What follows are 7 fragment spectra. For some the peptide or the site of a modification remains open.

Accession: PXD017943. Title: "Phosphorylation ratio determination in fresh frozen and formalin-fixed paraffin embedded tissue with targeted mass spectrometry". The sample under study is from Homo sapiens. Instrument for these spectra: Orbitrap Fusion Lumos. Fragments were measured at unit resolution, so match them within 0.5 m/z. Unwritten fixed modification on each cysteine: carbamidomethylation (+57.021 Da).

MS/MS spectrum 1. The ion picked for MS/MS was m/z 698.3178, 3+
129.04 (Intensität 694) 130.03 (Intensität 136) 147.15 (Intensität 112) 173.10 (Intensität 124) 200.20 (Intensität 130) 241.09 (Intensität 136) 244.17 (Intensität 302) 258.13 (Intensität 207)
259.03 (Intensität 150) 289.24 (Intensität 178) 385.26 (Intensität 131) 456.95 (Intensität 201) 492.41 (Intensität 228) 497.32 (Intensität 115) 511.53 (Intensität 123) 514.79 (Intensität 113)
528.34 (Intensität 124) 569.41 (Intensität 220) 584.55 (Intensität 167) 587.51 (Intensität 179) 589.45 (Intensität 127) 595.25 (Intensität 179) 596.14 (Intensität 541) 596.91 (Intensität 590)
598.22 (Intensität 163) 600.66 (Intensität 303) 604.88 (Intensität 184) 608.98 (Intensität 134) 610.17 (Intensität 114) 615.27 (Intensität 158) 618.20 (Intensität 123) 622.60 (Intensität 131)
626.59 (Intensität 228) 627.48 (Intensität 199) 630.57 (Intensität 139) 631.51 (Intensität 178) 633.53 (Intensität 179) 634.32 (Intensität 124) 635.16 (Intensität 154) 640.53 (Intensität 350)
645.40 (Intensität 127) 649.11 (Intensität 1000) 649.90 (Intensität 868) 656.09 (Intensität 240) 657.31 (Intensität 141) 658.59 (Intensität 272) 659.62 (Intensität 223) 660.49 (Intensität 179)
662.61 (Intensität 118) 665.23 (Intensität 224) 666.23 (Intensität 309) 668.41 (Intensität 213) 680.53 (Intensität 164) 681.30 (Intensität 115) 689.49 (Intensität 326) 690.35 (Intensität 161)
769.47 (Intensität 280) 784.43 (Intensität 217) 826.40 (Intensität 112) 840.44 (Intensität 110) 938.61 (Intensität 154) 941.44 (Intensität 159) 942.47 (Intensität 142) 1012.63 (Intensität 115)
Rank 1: KQQEAAQQAATATASEHS[+79.9663]R, 40% or KQQEAAQQAATATAS[+79.9663]EHSR, 35% or KQQEAAQQAATAT[+79.9663]ASEHSR, 25%
These differ only in where the modification sits.
Precursor neutral mass: 2091.932 Da
Peak labels, taking the likeliest candidate:
b2++ 129.04
b18+++ 640.53
y2-H3PO4+ 244.17
y7-H3PO4+ 769.47
b9++ 492.41
b11-H2O++ 569.41
b7+ 784.43
y6-H3PO4+ 668.41
b8++ 456.95
y9-H3PO4+ 941.44
b3+ 385.26
b4-NH3+ 497.32
y8-H3PO4+ 840.44

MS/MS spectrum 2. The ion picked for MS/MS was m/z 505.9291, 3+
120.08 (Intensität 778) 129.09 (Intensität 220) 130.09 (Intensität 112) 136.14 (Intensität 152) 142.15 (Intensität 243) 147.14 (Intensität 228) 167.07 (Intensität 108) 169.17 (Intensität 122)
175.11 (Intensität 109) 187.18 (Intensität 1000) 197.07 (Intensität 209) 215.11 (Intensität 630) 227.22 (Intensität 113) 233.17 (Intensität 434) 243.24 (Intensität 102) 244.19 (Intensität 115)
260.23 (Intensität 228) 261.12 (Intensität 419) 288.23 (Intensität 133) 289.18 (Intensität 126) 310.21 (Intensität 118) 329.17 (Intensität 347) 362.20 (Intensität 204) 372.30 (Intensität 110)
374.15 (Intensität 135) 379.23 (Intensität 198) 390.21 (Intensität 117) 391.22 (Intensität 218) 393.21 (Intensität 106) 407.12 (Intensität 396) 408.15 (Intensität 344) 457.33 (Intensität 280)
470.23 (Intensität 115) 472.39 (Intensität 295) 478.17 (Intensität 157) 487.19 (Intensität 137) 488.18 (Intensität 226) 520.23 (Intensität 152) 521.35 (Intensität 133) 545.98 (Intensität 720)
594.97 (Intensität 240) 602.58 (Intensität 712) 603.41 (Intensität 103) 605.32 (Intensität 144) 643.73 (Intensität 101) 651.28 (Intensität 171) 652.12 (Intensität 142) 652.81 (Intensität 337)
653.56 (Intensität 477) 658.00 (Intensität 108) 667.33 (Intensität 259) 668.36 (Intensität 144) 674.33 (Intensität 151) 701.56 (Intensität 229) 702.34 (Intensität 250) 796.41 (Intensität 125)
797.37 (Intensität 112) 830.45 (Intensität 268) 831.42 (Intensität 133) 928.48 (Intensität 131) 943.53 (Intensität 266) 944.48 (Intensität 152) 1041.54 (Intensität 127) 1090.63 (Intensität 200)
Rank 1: ITLFLEEDKS[+79.9663]LK, 99%
Matched intensity: 48% | Precursor neutral mass: 1514.765 Da
Peak labels:
a2+ 187.18
F immonium 120.08
y10-H3PO4++ 602.58
b2+ 215.11
y3-H3PO4+ 329.17
y11-H3PO4++ 652.81
y8-H3PO4++ or b8-H2O++ 472.39
y4-H3PO4+ or b4-H2O+ 457.33
y7-H3PO4+ 830.45
y8-H3PO4+ or b8-H2O+ 943.53
y11++ 702.34
y9++ 594.97
y1+ 147.14
y2+ 260.23
y1-H2O+ 129.09
b2-H2O+ 197.07
y9-H3PO4+ 1090.63
y10++ 651.28
y7-H3PO4+ isotope 831.42
y7+ 928.48
y8+ 1041.54
b3-H2O+ or y7+++ 310.21
y2-NH3+ 243.24

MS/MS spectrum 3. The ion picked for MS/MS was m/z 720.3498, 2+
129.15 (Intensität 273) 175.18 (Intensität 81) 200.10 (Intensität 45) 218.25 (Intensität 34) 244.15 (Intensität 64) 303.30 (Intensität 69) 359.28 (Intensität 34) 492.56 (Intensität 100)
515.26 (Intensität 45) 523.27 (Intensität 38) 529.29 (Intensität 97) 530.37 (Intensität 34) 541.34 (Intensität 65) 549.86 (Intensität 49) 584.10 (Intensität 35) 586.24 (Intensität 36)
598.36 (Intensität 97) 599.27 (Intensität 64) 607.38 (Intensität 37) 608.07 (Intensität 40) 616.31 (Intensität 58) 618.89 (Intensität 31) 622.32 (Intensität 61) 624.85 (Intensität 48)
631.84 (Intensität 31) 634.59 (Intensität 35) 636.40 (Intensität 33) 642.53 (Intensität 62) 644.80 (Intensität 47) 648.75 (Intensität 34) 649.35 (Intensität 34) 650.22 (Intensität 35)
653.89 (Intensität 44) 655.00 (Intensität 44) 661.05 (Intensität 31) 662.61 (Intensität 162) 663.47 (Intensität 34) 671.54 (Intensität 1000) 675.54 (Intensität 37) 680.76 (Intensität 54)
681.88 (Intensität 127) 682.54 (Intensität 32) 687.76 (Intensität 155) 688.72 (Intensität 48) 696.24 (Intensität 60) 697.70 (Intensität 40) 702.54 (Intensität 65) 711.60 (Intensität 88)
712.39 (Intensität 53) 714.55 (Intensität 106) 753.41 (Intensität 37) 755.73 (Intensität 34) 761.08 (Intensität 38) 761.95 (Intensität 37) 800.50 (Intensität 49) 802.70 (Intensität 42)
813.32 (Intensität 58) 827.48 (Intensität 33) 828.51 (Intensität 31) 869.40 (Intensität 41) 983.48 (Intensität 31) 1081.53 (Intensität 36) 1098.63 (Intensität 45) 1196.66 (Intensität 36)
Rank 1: RQGDAVITS[+79.9663]VDAK, 50% or RQGDAVIT[+79.9663]SVDAK, 10%
These differ only in where the modification sits.
Precursor neutral mass: 1438.685 Da
Peak labels, taking the likeliest candidate:
parent-H3PO4++ 671.54
a1+ or y1-H2O+ 129.15
y9++ 492.56
y11-H3PO4++ 529.29
b12-H3PO4++ 598.36
parent-H2O++ 711.60
y10+ 1098.63
y2-H2O+ 200.10
y10-NH3+ 1081.53
y2+ 218.25
y9+ 983.48

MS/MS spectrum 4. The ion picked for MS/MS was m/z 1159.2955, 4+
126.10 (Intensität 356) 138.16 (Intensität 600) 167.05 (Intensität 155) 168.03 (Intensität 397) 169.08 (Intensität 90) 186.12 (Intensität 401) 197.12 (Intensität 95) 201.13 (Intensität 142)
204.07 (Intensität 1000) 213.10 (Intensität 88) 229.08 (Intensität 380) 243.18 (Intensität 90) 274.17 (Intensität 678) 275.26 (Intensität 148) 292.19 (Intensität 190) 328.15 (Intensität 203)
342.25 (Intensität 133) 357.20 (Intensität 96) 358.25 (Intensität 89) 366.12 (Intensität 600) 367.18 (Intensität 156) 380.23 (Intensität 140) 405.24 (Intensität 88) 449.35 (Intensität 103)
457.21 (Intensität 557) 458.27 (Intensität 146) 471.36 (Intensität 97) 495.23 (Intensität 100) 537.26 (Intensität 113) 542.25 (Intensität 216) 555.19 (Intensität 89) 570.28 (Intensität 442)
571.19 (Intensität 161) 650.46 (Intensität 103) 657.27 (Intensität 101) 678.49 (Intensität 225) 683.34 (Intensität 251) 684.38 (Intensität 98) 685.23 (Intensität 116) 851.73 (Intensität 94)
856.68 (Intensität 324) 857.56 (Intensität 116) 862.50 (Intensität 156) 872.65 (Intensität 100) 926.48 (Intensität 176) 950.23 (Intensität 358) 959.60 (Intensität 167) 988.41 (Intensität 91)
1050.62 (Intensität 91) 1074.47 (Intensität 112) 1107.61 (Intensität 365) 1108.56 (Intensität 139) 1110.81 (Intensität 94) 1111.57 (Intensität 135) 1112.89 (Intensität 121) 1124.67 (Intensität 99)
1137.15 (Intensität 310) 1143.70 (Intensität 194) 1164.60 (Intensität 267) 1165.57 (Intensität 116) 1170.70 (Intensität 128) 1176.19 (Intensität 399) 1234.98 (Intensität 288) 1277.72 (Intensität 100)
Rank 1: none found
Precursor neutral mass: 4633.153 Da

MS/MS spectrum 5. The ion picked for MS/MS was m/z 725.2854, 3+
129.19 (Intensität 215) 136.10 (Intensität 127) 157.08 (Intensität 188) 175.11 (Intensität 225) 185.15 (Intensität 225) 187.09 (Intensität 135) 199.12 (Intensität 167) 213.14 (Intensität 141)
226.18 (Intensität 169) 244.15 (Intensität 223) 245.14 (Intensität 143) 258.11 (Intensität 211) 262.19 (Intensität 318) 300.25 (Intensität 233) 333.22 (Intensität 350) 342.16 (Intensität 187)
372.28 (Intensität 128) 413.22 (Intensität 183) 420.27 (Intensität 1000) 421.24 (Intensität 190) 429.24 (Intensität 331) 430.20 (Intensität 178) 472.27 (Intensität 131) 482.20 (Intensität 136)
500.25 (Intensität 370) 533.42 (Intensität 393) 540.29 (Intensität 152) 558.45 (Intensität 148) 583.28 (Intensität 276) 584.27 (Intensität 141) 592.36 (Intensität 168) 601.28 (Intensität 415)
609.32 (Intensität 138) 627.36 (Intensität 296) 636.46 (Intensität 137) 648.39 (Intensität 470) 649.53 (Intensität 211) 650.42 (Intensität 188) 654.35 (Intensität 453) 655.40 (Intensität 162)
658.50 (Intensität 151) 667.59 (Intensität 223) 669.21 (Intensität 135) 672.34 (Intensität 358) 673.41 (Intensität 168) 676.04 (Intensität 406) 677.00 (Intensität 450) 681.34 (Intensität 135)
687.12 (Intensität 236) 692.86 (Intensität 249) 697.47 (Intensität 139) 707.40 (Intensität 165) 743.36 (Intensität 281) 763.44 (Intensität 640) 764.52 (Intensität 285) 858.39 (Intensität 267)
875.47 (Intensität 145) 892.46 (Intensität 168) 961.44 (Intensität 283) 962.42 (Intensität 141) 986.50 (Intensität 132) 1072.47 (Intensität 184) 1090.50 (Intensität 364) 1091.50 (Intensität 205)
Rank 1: SPDEATAADQES[+79.9663]EDDLSASR, 99%
Matched intensity: 67% | Precursor neutral mass: 2172.834 Da
Peak labels:
y4+ 420.27
y7+ 763.44
y6+ 648.39
b7-H2O+ 654.35
b6+ 601.28
y5+ 533.42
b5+ 500.25
y10-H3PO4+ 1090.50
b7+ 672.34
y3+ 333.22
b4+ 429.24
y2+ 262.19
y7+ isotope 764.52
y9-H3PO4+ 961.44
b8+ 743.36
b6-H2O+ 583.28
b9+ 858.39
parent-H3PO4+++ 692.86
b3+ 300.25
b2+ 185.15
y1+ 175.11
y2-H2O+ 244.15
y6+ isotope 649.53
y10-H3PO4+ isotope 1091.50
y4+ isotope 421.24
a2+ or y1-H2O+ 157.08
y8+ 892.46
b7+ isotope 673.41
b7-H2O+ isotope 655.40
b11++ 558.45
y8-NH3+ 875.47
b6-H2O+ isotope 584.27
y9-H3PO4+ isotope 962.42
b13-H2O++ 697.47
b5-H2O+ 482.20
b10+ 986.50
a5+ 472.27

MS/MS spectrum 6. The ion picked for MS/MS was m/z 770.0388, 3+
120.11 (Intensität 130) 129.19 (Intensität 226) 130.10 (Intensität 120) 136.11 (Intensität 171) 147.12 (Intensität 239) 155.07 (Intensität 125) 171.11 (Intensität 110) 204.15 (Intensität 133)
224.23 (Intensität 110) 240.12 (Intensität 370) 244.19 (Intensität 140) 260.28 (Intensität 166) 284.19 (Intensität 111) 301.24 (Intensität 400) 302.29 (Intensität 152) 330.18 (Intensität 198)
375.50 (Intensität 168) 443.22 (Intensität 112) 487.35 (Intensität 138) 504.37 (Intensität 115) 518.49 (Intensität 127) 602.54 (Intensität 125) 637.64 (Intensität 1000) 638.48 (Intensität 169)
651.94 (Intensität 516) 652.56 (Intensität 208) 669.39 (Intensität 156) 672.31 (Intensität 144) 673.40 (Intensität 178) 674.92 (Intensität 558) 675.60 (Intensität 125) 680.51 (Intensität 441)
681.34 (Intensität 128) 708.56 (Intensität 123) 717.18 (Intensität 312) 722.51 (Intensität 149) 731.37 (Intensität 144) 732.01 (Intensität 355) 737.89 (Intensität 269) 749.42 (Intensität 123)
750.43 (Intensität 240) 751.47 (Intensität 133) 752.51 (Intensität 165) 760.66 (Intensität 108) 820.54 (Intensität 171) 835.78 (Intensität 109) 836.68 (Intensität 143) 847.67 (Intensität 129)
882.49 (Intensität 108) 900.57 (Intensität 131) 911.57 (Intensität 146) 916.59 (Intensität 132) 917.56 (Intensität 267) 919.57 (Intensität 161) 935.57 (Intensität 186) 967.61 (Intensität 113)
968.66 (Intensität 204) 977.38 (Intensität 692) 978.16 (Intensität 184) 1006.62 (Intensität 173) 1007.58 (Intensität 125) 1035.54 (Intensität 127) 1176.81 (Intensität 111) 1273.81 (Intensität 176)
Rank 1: STS[+79.9663]PGKYPHPGLADFADNLIK, 45% or S[+79.9663]TSPGKYPHPGLADFADNLIK, 25% or ST[+79.9663]SPGKYPHPGLADFADNLIK, 20% or STSPGKY[+79.9663]PHPGLADFADNLIK, 5%
These differ only in where the modification sits.
Precursor neutral mass: 2307.095 Da
Peak labels, taking the likeliest candidate:
y12++ 637.64
y18++ 977.38
y19-H3PO4+++ 674.92
b12++ or y18+++ 651.94
y8-H2O+ 917.56
y1+ 147.12
y1-H2O+ 129.19
b18++ 968.66
y8+ 935.57
y6+ 673.40
y12+ 1273.81
y9+ 1006.62
Y immonium 136.11
y7+ 820.54
y2+ 260.28
b18-H3PO4++ or y17-H2O++ 919.57
b17++ 911.57
y4+ 487.35
F immonium 120.11
b9+ 1035.54
y5+ 602.54
y9+ isotope 1007.58
y11+ 1176.81
b2-H2O+ 171.11

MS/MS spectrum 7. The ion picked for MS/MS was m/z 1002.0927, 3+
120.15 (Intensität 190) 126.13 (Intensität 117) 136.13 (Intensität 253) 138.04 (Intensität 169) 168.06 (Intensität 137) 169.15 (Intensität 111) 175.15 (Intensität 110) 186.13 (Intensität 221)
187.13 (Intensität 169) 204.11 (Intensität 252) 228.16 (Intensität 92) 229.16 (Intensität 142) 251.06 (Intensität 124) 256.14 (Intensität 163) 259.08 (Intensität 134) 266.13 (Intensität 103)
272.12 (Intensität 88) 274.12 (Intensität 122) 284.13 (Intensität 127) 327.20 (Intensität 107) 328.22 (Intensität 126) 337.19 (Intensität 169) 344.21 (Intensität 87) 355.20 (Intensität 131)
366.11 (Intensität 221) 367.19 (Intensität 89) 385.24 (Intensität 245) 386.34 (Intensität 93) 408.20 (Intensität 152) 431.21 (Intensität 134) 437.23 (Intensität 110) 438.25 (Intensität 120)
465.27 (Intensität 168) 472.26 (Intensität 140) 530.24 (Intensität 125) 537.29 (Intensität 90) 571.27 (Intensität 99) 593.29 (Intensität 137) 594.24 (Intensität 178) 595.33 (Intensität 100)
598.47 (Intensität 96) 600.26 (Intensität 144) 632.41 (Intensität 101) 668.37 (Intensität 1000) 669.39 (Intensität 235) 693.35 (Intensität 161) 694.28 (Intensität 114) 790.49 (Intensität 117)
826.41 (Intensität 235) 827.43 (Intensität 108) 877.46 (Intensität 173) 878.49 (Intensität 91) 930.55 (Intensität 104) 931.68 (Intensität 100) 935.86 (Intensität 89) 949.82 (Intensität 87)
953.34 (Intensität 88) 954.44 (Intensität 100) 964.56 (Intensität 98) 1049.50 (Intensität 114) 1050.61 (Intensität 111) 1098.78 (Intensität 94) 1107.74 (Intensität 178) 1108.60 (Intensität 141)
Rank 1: YSDVEVPASVTGYSFAS[+79.9663]DGDSGTCSPLR, 40% or YSDVEVPASVTGYS[+79.9663]FASDGDSGTCSPLR, 20% or YSDVEVPAS[+79.9663]VTGYSFASDGDSGTCSPLR, 15% or YSDVEVPASVT[+79.9663]GYSFASDGDSGTCSPLR, 10%
These differ only in where the modification sits.
Precursor neutral mass: 3003.256 Da
Peak labels, taking the likeliest candidate:
Y immonium 136.13
y3+ 385.24
b3+ 366.11
F immonium 120.15
b5+ 594.24
y8+ 877.46
b4+ 465.27
b6+ 693.35
y4+ 472.26
b2+ 251.06
y7+ or b7+ 790.49
y10+ 1049.50
a4+ 437.23
y1+ 175.15
y5+ 632.41
y8+ isotope 878.49